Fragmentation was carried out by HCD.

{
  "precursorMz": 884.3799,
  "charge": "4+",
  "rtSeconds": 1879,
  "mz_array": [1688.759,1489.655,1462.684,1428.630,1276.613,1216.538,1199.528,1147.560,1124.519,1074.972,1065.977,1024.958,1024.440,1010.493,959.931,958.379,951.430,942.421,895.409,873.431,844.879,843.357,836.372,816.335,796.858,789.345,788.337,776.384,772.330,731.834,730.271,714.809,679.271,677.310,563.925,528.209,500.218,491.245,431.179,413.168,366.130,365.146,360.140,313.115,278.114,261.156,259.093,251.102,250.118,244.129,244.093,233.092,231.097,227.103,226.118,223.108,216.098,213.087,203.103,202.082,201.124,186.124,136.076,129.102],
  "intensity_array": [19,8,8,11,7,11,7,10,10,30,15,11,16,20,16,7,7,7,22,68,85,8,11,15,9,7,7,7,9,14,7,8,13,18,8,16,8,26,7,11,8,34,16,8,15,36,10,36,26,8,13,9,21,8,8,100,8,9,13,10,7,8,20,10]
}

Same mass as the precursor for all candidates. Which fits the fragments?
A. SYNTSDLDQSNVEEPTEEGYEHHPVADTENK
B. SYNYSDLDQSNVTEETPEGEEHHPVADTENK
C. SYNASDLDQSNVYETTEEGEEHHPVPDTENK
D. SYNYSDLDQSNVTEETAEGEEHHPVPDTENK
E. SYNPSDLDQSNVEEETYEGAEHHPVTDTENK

The answer is B. Number of matched b and y ions: 11 for A, 23 for B, 4 for C, 15 for D and 4 for E.

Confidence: 99%
Marked peaks: 129.102 is y1-H2O | 136.076 is imm Y | 201.124 is int VT | 202.082 is int SN | 203.103 is int TE-CO | 213.087 is int TE-H2O | 216.098 is int QS | 223.108 is a2 | 227.103 is int PE | 231.097 is int TE | 233.092 is b2-H2O | 244.093 is int DQ | 244.129 is y2-NH3 | 250.118 is int YN-CO | 251.102 is b2 | 259.093 is int EE | 261.156 is y2 | 278.114 is int YN | 360.140 is int TEE | 365.146 is b3 | 366.130 is int YSD | 413.168 is int PEGE | 431.179 is int SDLD | 491.245 is y4 | 500.218 is a4 | 528.209 is b4 | 677.310 is y6 | 679.271 is int PEGEEH | 730.271 is b6 | 731.834 is y13++ | 776.384 is y7 | 836.372 is y15-NH3++ | 843.357 is b7 | 844.879 is y15++ | 873.431 is y8 | 895.409 is y16++ | 951.430 is y17-NH3++ | 958.379 is b8 | 959.931 is y17++ | 1010.493 is y9 | 1024.440 is y18++ | 1065.977 is y19-H2O++ | 1074.972 is y19++ | 1124.519 is y20++ | 1147.560 is y10 | 1216.538 is y22-NH3++ | 1276.613 is y11 | 1462.684 is y13 | 1688.759 is y15